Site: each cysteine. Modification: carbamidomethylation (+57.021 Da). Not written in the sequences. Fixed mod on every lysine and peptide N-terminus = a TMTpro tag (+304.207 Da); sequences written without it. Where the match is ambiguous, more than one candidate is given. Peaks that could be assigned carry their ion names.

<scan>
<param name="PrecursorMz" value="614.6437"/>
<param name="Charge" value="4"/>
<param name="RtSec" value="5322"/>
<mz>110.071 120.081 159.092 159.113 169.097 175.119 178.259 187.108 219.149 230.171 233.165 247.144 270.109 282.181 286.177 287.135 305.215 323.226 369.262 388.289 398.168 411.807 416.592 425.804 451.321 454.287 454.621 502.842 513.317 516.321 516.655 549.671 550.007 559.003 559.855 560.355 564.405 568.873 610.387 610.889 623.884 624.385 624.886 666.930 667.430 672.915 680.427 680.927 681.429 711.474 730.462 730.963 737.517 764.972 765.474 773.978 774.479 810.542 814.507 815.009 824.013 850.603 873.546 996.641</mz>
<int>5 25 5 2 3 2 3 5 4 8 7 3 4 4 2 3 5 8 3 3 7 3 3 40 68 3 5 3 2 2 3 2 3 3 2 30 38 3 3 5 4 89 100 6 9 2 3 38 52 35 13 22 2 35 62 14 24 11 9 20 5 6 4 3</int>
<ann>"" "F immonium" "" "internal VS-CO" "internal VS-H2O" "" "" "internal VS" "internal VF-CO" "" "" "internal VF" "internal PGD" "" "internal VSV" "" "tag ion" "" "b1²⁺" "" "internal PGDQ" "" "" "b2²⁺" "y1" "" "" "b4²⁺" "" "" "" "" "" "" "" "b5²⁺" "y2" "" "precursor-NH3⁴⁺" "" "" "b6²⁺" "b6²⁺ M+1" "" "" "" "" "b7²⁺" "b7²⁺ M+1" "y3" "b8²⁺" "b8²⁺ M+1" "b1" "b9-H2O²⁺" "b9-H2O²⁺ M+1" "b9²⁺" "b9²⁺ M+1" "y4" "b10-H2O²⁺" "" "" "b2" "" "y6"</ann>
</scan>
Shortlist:
- KIPGDQIVSVVFIK (0.99)
Mods: only the fixed ones; Chemical formula: C97[13C]21H198N20[15N]6O28; Calculated mass: 2454.5396 Da; Precursor mass error: +2.5 ppm; Bonds covered: 12 of 13; From protein: Basement membrane-specific heparan sulfate proteoglycan core protein (Hspg2, Q05793); Position in protein: 125-138; Species: Mus musculus; Order taken from the database: P3-G4

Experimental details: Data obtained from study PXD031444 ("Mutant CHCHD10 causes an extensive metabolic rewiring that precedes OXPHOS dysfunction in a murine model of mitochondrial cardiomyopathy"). The biological material was derived from Mus musculus. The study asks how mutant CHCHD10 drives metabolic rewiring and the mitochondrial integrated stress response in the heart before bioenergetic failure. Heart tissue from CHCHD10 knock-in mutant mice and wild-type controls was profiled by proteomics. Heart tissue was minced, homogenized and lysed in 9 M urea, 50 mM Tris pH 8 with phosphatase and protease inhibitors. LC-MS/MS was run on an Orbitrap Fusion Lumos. Sample details: material: heart. Digestion: trypsin. The instrument was Orbitrap Fusion Lumos, and the fragmentation method was HCD.